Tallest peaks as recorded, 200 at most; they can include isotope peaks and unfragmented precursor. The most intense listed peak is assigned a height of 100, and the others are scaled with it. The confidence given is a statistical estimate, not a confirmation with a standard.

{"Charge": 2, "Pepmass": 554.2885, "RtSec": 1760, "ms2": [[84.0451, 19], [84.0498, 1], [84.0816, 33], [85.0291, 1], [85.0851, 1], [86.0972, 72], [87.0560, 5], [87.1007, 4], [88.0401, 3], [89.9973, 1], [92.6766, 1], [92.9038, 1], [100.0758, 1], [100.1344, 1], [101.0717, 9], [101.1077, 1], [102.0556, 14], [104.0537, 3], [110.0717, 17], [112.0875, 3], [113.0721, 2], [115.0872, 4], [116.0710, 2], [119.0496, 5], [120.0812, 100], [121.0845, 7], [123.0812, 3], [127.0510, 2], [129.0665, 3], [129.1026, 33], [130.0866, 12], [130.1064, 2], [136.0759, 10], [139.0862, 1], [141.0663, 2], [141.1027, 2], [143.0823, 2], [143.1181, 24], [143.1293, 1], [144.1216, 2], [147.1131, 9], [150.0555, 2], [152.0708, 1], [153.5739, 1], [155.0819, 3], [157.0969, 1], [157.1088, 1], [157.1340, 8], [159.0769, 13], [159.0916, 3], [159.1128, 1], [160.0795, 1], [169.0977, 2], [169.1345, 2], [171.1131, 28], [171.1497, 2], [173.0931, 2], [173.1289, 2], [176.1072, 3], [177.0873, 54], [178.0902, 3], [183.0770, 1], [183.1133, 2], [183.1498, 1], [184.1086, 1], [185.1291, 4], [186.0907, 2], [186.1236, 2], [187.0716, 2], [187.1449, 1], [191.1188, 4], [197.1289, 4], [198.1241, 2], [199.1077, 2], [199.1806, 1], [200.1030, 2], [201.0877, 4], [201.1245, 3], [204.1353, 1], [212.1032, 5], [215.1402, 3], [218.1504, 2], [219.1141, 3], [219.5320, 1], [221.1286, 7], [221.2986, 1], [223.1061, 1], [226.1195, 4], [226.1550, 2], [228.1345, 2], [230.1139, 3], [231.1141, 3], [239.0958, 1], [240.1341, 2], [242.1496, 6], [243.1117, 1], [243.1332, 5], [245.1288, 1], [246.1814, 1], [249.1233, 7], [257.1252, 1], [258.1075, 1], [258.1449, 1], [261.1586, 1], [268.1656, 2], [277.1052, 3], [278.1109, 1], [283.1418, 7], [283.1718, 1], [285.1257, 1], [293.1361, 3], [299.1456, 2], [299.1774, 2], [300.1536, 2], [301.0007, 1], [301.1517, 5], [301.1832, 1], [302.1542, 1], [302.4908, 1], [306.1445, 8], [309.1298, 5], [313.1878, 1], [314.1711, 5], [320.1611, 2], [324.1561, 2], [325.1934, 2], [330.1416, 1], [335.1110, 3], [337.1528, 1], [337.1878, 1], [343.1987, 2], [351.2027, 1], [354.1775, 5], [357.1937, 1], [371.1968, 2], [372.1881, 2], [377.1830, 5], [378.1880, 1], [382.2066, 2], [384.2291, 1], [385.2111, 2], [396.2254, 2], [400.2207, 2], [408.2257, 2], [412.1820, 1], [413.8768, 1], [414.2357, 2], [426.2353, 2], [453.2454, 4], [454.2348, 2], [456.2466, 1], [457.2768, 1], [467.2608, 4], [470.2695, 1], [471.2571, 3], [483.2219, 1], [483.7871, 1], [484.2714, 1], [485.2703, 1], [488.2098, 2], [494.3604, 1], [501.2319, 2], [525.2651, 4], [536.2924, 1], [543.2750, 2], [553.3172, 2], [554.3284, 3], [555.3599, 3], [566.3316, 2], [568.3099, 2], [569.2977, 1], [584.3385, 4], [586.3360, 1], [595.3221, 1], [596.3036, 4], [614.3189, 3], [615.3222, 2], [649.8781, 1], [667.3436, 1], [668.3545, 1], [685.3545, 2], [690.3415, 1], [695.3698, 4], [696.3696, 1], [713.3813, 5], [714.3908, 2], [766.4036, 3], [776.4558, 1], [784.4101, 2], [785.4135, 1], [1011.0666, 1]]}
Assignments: 177.09: y2; 324.16: y3; 171.11: b2; 242.15: b3; 400.22: b5; 471.26: b6; 584.34: b7; 713.38: b8; 159.08: y2-H2O; 306.14: y3-H2O; 377.18: y4-H2O; 690.34: y7-H2O; 382.21: b5-H2O; 453.25: b6-H2O; 566.33: b7-H2O; 695.37: b8-H2O; 766.40: b9-H2O; 143.12: a2; 101.07: internal-AG-CO; 115.09: internal-AA-CO; 129.07: internal-AG; 143.08: internal-AA; 155.08: internal-TA-H2O; 157.13: internal-AL-CO; 173.09: internal-TA; 183.08: internal-EA-H2O; 185.13: internal-AL; 191.12: internal-AF-CO; 200.10: internal-AAG; 201.09: internal-EA; 212.10: internal-AGT-H2O; 215.14: internal-LE-CO; 219.11: internal-AF; 221.13: internal-FT-CO; 230.11: internal-AGT; 231.11: internal-FT-H2O; 243.13: internal-LE; 249.12: internal-FT; 301.15: internal-AAGT; 314.17: internal-ALE; 320.16: internal-AFT; 343.20: internal-GTAL; 385.21: internal-ALEA; 84.05: immonium E-H2O; 86.10: immonium L/I; 102.06: immonium E; 120.08: immonium F; 87.10: immonium L/I 13C; 121.08: immonium F 13C; 144.12: a2 13C; 160.08: y2-H2O 13C; 178.09: y2 13C; 302.15: internal-AAGT 13C; 378.19: y4-H2O 13C; 696.37: b8-H2O 13C; 714.39: b8 13C
Suggested sequence: VAAGTALEAFTG (confidence 99%)
Mods: none | Calculated mass: 1106.5608 Da | Precursor mass error: +1.5 ppm | Matched intensity: 58% | Bond coverage: 8 of 11 | Species: Nitrospira moscoviensis | Precursor neutral mass: 1106.562 Da | Specificity: one end was not made by the enzyme

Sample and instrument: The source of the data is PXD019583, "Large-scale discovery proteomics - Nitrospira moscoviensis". The sample under study is from Nitrospira moscoviensis. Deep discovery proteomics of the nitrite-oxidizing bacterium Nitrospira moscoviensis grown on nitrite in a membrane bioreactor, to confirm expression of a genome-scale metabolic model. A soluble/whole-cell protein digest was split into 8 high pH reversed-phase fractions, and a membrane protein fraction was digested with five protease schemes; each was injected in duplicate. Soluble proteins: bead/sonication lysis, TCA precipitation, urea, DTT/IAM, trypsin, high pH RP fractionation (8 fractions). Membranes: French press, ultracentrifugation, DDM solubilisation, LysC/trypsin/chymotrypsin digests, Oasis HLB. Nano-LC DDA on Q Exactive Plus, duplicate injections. Experimental condition: strain: M-1; genome: NZ_CP011801.1; material: cells; medium: NOB mineral salts medium with nitrite; setting: membrane bioreactor, steady state; extract: membrane protein fraction (DDM solubilised). Enzyme: trypsin.